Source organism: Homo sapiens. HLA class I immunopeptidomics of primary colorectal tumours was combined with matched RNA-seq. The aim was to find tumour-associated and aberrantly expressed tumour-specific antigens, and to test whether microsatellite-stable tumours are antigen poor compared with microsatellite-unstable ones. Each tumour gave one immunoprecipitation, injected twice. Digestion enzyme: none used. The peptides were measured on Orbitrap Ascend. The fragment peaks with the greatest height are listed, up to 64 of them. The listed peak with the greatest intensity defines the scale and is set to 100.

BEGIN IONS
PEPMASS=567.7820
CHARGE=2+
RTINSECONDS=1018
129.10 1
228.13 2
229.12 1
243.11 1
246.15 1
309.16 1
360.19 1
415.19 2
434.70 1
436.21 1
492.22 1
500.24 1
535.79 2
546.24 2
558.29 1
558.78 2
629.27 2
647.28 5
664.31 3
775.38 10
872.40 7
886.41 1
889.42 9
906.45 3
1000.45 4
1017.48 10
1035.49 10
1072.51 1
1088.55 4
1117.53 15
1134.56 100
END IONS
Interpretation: REEMTKNQV, probability 0.99
Modifications: none; Molecular formula: C45H79N15O17S; Calculated mass: 1133.5499 Da; Mass error: -0.4 ppm
Peak labels: 228.13 = y2-18 | 229.12 = y2-17 | 246.15 = y2 | 360.19 = y3 | 415.19 = b3 | 436.21 = b7-18(2+) | 500.24 = b8-18(2+) | 546.24 = b4 | 558.78 = prec-18(2+) | 629.27 = b5-18 | 647.28 = b5 | 775.38 = b6 | 872.40 = b7-17 | 889.42 = b7 | 1000.45 = b8-17 | 1017.48 = b8 | 1134.56 = prec